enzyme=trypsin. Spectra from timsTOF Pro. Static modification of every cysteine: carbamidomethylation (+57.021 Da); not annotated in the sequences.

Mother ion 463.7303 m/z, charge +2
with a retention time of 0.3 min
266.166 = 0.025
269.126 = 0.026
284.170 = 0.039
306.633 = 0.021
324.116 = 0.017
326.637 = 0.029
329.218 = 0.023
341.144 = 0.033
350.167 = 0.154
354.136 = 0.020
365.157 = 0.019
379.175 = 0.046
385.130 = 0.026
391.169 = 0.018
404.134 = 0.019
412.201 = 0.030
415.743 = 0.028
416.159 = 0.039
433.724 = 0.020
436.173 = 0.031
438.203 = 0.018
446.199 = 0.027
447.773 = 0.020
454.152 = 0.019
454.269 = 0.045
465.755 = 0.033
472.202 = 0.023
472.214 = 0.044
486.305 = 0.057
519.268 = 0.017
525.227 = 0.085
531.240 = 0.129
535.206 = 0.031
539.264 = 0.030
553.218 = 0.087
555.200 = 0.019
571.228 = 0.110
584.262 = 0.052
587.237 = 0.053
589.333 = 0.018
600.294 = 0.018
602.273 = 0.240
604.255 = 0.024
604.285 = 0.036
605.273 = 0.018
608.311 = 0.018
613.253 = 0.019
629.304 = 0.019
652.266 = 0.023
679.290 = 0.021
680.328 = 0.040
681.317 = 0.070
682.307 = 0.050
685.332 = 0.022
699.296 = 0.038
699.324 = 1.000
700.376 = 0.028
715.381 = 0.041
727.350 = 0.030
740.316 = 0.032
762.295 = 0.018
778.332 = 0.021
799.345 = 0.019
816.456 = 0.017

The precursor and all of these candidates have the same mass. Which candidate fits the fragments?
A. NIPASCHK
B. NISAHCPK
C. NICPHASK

Candidate A: NIPASCHK.

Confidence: very strong, 98%
Explained peaks: 284.17 -> y2; 350.17 -> y6^2; 385.13 -> SCH internal; 416.16 -> PASC internal; 531.24 -> y4; 553.22 -> PASCH internal; 584.26 -> y5-H2O; 602.27 -> y5; 681.32 -> y6-H2O; 682.31 -> y6-NH3; 699.32 -> y6